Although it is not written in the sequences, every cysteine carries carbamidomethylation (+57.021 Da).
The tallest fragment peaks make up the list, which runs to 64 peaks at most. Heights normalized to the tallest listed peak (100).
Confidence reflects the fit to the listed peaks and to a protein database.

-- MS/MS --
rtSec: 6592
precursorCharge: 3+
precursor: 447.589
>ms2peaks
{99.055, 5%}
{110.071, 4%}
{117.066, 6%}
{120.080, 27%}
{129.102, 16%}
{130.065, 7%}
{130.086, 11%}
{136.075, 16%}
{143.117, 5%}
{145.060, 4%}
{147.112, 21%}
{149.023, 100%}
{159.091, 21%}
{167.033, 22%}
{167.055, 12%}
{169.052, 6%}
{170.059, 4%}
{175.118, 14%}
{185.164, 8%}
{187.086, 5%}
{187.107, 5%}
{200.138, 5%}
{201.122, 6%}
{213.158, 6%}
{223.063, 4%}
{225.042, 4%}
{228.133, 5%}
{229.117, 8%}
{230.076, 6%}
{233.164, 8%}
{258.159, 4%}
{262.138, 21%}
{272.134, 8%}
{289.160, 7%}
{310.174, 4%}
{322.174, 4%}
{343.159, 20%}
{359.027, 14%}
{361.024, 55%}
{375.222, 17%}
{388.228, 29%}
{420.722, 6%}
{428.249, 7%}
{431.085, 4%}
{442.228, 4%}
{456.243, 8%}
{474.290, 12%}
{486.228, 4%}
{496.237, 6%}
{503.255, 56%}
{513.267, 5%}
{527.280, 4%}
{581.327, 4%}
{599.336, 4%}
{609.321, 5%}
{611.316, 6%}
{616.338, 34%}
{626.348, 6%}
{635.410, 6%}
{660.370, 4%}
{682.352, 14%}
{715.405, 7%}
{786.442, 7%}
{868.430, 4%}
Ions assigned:
mz,ion
175.118,y1 +R
289.160,y2 +N
388.228,y3 +V
503.255,y4 +D
616.338,y5 +I
715.405,y6 +V
786.442,y7 +A
229.117,b2 +LD
343.159,b3 +N
456.243,b4 +L
626.348,b6 +VA
272.134,y2-NH3
486.228,y4-NH3
609.321,b6-NH3
201.122,a2
428.249,a4
442.228,DNLV internal
Potential peptides: {"LDNLVAVIDVNR": "99%"}
Formula: C58H101N17O19 | Bond coverage: 10 of 11 | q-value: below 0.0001 | Protein: Transketolase (TKTL2, A0A671USA3) | Protein's organism: Sparus aurata | Order not shown by the fragments: L1-D2

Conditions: The biological material was derived from Sparus aurata. Recorded for this sample: material: skin mucus; treatment: hypoxia. For digestion, trypsin was used. The experiment used Q Exactive as its mass spectrometer.